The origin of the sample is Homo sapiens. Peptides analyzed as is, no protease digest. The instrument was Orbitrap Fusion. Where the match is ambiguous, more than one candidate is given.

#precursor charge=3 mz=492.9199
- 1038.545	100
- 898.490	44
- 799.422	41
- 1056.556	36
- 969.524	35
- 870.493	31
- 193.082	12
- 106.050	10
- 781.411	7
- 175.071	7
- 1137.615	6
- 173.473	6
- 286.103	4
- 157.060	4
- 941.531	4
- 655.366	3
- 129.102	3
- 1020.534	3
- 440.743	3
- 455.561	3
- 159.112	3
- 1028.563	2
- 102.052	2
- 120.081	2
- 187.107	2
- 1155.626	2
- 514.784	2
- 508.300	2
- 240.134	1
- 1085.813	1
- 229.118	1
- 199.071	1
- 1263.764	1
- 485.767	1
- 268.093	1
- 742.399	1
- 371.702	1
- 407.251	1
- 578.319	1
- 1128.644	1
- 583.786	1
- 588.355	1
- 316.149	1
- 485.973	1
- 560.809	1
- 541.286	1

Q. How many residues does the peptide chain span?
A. Residue count: 14.

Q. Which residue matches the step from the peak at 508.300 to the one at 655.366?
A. Difference 147.066, in line with phenylalanine (F) (residue mass 147.068).

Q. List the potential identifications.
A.
1. LRHTFSGVASVESS [confident]

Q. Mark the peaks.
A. y1 = 106.050, immonium F = 120.081, internal-SV-CO = 159.112, y2-H2O = 175.071, internal-SV = 187.107, y2 = 193.082, internal-VE = 229.118, internal-SVE = 316.149, b6^2+ = 371.702, b3 = 407.251, b8-H2O^2+ = 440.743, b4 = 508.300, b11^2+ = 578.319, b5 = 655.366, b6 = 742.399, b7-H2O = 781.411, b7 = 799.422, a8 = 870.493, b8 = 898.490, a9 = 941.531, b9 = 969.524, a10 = 1028.563, b10-H2O = 1038.545, b10 = 1056.556, b11-H2O = 1137.615, b11 = 1155.626

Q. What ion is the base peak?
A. The annotation at m/z 1038.545 is b10-H2O, which stands for the first 10 residues (LRHTFSGVAS), charge 1+ after loss of water.

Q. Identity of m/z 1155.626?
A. m/z 1155.626 corresponds to b11, i.e. the first 11 residues (LRHTFSGVASV), charge 1+.